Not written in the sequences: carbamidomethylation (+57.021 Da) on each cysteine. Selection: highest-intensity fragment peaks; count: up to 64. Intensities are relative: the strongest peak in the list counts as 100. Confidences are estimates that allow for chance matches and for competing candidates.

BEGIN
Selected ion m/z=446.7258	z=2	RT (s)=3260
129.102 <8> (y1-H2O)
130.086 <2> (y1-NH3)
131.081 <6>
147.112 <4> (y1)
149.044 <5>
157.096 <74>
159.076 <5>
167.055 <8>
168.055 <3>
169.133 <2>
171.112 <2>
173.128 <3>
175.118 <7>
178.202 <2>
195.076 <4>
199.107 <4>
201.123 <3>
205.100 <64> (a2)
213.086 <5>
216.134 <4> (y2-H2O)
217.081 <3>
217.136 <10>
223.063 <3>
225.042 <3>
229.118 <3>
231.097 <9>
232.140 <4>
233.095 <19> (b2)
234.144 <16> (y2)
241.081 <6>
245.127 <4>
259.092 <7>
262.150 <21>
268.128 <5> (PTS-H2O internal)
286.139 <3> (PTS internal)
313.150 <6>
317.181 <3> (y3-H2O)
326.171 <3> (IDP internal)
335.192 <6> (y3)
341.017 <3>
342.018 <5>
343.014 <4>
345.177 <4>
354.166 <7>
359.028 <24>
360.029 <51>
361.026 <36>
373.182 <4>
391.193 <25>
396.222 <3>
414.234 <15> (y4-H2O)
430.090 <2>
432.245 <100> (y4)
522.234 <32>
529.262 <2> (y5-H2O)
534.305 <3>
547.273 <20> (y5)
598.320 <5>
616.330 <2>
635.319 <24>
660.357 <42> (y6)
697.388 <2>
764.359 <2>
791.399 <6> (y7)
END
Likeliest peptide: TMIDPTSK
Match confidence: very high
PTMs: none
Formula: C37H65N9O14S
Monoisotopic mass: 891.4372 Da
Precursor error: -0.1 ppm
Matched intensity: 42%
Backbone bonds with an ion: 7 of 7
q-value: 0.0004
Protein match: Beta-parvin (PARVB, Q9HBI1)
Residues: 74-81
Measured neutral mass: 891.437 Da
Residues whose order the peaks leave open: none

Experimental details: This one is from Homo sapiens. Dialyzers rinsed with saline, adsorbed proteins eluted with chaotropic buffer; SP3 digestion with trypsin/LysC, peptide desalting; nanoLC C18 reversed phase, label-free DDA on Orbitrap Fusion Lumos or Orbitrap Exploris 480 with FAIMS (-40/-60 V), technical duplicates. Conditions of this sample: material: hemodialysis membrane eluate; clinical group: end stage renal disease; treatment: hemodialysis; extract: chaotropic buffer elution; method: Orbitrap Fusion Lumos. The peptides result from digestion with trypsin. Peptides were fragmented with HCD.